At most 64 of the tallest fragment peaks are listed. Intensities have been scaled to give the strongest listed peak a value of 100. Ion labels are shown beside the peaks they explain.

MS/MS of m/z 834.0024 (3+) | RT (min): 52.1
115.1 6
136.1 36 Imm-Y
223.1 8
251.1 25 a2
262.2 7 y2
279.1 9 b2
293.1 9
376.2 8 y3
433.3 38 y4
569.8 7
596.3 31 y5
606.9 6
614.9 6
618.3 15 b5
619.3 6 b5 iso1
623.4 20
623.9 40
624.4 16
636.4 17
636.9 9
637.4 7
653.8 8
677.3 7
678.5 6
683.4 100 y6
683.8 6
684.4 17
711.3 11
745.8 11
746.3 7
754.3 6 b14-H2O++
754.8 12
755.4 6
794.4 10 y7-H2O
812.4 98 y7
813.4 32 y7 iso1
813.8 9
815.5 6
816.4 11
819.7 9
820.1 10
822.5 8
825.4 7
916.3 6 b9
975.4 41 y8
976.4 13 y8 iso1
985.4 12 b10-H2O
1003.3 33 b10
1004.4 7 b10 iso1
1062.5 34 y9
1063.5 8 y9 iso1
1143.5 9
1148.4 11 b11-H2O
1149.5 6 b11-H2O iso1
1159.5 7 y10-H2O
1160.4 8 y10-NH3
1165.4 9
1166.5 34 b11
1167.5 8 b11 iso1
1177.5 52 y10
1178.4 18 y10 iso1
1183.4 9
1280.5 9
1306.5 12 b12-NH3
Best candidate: DYSDHPSGGSYR[+0.9840]DSYESYGNSR, probability 99%
Modifications: citrullination on R12
Chemical formula: C104H142N30O43
Calculated monoisotopic mass: 2498.9847 Da
Explained intensity: 69%
Backbone bonds with an ion: 14 of 21
Neutral mass: 2498.985 Da
Order not fixed by the main ion series: D1-Y2, S3-H5, P6-G9, S21-R22

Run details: The sample under study is from Homo sapiens. Proteins were proteolysed with trypsin. Recorded with HCD fragmentation (instrument: Orbitrap Fusion Lumos). MS2 resolution: low (0.5 m/z tolerance).